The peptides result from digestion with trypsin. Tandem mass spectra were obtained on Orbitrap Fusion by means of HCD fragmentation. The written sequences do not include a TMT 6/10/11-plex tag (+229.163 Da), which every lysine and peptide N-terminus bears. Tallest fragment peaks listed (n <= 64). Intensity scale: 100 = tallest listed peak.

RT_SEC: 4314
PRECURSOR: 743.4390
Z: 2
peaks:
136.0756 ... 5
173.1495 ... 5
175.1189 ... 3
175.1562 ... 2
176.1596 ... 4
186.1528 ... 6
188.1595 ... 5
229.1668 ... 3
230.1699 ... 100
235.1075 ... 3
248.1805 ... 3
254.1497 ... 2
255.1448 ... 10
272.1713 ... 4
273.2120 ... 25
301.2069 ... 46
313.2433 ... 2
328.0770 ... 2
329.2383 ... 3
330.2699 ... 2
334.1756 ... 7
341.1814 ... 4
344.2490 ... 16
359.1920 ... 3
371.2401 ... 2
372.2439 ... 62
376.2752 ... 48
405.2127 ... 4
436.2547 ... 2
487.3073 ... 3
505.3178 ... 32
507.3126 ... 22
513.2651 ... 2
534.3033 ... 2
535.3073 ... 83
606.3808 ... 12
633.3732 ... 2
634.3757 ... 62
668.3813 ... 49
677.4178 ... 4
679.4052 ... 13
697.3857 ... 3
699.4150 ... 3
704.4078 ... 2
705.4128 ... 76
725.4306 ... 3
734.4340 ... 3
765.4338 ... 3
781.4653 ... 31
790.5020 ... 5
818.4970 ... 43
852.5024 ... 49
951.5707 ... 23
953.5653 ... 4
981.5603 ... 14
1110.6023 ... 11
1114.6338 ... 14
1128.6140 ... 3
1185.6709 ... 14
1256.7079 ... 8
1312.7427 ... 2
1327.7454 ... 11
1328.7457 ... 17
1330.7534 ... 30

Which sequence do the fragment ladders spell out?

The precursor ion (m/z 743.4390, charge 2+) has a neutral mass of 1484.863 Da.

The y ladder begins at 19.018 (water plus a proton) and is read from the C-terminus:
y1 376.2752: +357.2574 = K(+229.16)
y2 505.3178: +129.0426 = E
y3 668.3813: +163.0635 = Y
y4 781.4653: +113.0840 = L/I
y5 852.5024: +71.0371 = A
y6 951.5707: +99.0683 = V
y7 1114.6338: +163.0631 = Y
y8 1185.6709: +71.0371 = A
The whole peptide (MH+) lies 300.20 above the last y ion, matching A with the terminal +229.16

The b ladder begins at 1.007 (a proton) and is read from the N-terminus:
b1 301.2069: +300.1996 = A with the terminal +229.16
b2 372.2439: +71.0370 = A
b3 535.3073: +163.0634 = Y
b4 634.3757: +99.0684 = V
b5 705.4128: +71.0371 = A
b6 818.4970: +113.0842 = L/I
b7 981.5603: +163.0633 = Y
b8 1110.6023: +129.0420 = E
The gap from the last b ion to the whole peptide (MH+, less water) is 357.26, which corresponds to K(+229.16)

Assigned peptide AAYVALYEK, theoretical mass 1484.864 Da. The ladders do not distinguish L from I.

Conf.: very high
Marked peaks: 136.0756 is imm Y; 230.1699 is tag ion; 235.1075 is internal-AY; 273.2120 is a1; 301.2069 is b1; 334.1756 is internal-AYV; 344.2490 is a2; 372.2439 is b2; 376.2752 is y1; 405.2127 is internal-AYVA; 487.3073 is y2-H2O; 505.3178 is y2; 507.3126 is a3; 535.3073 is b3; 606.3808 is a4; 634.3757 is b4; 668.3813 is y3; 677.4178 is a5; 705.4128 is b5; 734.4340 is prec-H2O++; 781.4653 is y4; 790.5020 is a6; 818.4970 is b6; 852.5024 is y5; 951.5707 is y6; 953.5653 is a7; 981.5603 is b7; 1110.6023 is b8; 1114.6338 is y7; 1185.6709 is y8